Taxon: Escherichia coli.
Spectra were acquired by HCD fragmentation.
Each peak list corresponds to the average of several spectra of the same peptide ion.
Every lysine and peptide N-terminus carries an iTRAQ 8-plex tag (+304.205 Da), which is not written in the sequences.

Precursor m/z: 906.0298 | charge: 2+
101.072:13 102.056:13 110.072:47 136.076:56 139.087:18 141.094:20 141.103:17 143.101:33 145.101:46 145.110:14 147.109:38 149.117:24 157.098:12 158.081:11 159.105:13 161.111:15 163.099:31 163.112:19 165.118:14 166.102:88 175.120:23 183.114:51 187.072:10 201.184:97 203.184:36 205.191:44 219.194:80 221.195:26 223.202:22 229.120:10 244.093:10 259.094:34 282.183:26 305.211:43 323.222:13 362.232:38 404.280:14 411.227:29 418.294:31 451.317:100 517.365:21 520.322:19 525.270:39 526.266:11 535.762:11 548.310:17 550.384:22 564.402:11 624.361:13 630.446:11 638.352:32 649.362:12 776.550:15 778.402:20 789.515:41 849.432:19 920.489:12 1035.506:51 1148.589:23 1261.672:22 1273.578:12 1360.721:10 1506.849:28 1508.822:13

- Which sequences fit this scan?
  GWTEAADLIVK (99%)

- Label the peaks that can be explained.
  imm. E	102.056
tag ion	305.211
b1	362.232
y1	451.317
a2	520.322
b2	548.310
y2	550.384
b3	649.362
y4	776.550
b4	778.402
b5	849.432
b6	920.489
b7	1035.506
b8	1148.589
b9	1261.672
b10	1360.721

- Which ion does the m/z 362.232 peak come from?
  The signal at m/z 362.232 is annotated b1: the first residue (G), charge 1+.